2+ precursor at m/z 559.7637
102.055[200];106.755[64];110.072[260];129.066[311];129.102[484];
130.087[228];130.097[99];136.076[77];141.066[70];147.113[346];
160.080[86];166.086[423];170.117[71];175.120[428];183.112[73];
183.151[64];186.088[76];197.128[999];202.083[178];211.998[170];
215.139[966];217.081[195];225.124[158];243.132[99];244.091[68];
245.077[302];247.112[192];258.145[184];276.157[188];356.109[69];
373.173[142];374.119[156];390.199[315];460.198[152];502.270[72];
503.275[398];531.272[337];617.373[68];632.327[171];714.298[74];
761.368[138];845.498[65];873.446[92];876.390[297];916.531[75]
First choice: EIDEELNEK 99%
Molecular formula: C46H75N11O21
Precursor error: -0.9 ppm
Protein match: Polyribonucleotide nucleotidyltransferase (pnp, P50849)
Termini: one end was not made by the enzyme
Order not fixed by the main ion series: E1-I2
Peak annotations: a1 102.055, y1-H2O 129.102, y1-NH3 130.087, y1 147.113, a2 215.139, b2-H2O 225.124, b2 243.132, y2-H2O 258.145, y2 276.157, internal DEE-H2O 356.109, y3-NH3 373.173, internal DEE 374.119, y3 390.199, y4 503.275, y5 632.327, y6 761.368, y7 876.390

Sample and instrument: Sample from Bacillus subtilis subsp. subtilis str. 168. Sample conditions: strain: 168. The enzyme used for digestion was trypsin. Instrument: Q Exactive.